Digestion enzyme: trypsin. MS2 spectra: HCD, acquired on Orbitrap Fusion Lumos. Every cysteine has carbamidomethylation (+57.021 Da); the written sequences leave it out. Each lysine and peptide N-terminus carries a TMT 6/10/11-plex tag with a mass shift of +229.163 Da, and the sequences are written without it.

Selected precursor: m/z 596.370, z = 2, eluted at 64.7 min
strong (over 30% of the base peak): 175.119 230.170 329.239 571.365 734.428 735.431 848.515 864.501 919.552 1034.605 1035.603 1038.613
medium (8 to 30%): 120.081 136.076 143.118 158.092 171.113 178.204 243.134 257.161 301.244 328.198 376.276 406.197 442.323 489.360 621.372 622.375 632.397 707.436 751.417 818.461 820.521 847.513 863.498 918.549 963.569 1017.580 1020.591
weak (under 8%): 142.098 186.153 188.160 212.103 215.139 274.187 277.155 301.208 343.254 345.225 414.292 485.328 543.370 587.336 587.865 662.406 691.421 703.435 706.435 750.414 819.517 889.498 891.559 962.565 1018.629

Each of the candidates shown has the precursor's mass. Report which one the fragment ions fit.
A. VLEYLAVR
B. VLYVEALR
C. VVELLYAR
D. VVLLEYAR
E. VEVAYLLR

VLEYLAVR, listed as A. Number of matched b and y ions: 12 for A, 5 for B, 3 for C, 3 for D and 3 for E.

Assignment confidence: 0.99
Fragment ions: 136.076 imm. Y, 158.092 y1-NH3, 175.119 y1, 230.170 intact tag, 257.161 y2-NH3, 274.187 y2, 301.244 a1, 328.198 y3-NH3, 329.239 b1, 345.225 y3, 406.197 internal LEY, 442.323 b2, 543.370 a3, 571.365 b3, 621.372 y5, 706.435 a4, 734.428 b4, 750.414 y6, 819.517 a5, 847.513 b5, 863.498 y7, 918.549 b6